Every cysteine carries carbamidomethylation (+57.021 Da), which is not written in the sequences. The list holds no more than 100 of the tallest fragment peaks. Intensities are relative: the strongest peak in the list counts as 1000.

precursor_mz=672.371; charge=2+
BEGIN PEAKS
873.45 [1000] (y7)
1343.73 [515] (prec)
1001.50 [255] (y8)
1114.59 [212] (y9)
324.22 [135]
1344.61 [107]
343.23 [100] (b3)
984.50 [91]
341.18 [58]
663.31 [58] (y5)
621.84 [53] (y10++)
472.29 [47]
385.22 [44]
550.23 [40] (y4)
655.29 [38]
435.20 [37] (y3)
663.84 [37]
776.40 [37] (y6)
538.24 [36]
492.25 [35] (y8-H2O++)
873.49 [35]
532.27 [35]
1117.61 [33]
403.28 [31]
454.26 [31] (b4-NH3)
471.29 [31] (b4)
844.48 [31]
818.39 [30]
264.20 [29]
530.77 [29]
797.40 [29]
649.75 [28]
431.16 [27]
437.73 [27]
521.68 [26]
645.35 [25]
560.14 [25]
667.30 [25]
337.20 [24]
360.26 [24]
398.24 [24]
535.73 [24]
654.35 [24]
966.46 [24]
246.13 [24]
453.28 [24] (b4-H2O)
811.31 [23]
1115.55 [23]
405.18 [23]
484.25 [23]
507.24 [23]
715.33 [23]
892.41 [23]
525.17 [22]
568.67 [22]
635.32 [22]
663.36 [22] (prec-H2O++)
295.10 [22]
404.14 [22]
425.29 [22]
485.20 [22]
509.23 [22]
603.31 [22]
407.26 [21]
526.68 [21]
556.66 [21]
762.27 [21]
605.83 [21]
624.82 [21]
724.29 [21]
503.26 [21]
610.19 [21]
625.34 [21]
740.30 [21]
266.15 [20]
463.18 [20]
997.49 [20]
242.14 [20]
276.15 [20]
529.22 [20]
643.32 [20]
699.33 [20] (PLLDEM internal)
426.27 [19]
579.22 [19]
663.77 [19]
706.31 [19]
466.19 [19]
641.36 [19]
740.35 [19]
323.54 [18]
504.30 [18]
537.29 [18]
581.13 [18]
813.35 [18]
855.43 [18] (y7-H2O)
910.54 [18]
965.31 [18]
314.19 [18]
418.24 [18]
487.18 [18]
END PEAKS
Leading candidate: TKLQPLLDEMR
Chance of being right: 99%
Modified residues: none | Calculated mass: 1342.7279 Da | Bond coverage: 8 of 10 | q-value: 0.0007 | Observed mass: 1342.727 Da | Residues whose order the peaks leave open: E9-R11

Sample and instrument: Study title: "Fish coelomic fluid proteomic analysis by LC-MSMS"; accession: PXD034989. For digestion, trypsin was used. The experiment used timsTOF Pro as its mass spectrometer.